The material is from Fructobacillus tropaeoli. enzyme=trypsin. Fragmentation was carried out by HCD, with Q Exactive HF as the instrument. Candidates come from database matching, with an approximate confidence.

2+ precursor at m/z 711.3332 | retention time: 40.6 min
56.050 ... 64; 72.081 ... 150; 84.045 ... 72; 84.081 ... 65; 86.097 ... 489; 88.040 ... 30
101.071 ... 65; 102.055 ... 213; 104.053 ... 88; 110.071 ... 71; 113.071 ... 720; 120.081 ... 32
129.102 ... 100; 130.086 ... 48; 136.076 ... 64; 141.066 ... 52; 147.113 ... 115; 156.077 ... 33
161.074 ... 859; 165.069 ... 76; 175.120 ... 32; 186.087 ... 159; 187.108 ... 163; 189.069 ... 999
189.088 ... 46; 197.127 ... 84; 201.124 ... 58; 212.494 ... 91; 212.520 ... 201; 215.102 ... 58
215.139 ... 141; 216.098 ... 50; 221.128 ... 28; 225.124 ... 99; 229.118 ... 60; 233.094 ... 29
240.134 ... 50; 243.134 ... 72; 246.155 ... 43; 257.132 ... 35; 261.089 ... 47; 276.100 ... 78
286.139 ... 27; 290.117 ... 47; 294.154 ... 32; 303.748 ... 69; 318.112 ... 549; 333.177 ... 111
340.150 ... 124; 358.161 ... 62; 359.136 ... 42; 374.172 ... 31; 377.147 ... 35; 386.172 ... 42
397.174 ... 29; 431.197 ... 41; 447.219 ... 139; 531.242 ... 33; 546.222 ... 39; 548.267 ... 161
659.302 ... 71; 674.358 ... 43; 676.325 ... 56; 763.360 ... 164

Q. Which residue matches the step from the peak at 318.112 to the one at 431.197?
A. The peaks are 113.085 apart, matching leucine or isoleucine (L/I) with residue mass 113.084.

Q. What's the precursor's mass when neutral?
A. From (m/z − 1.00728) × 2 we get 1420.652 Da.

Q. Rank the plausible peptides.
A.
- GMELDLSQTNGEK - near certain

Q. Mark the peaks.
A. 189.069 [b2], 161.074 [a2], 318.112 [b3], 86.097 [immonium L/I], 102.055 [immonium E], 763.360 [y7], 548.267 [y5], 215.139 [int. EL-CO], 447.219 [y4], 340.150 [int. ELD-H2O], 147.113 [y1], 333.177 [y3], 129.102 [y1-H2O], 225.124 [int. EL-H2O], 104.053 [immonium M], 243.134 [int. EL], 84.045 [immonium E-H2O], 659.302 [b6], 101.071 [immonium Q], 84.081 [immonium K-NH3], 358.161 [int. ELD], 229.118 [int. LD], 201.124 [int. LS], 676.325 [y6], 216.098 [int. SQ], 130.086 [y1-NH3], 261.089 [int. ME], 290.117 [a3], 431.197 [b4], 546.222 [b5], 531.242 [y5-NH3], 374.172 [int. MEL], 88.040 [immonium D], 233.094 [int. ME-CO]

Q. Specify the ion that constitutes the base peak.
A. mz=189.069; ion=b2; description=the first 2 residues (GM), charge 1+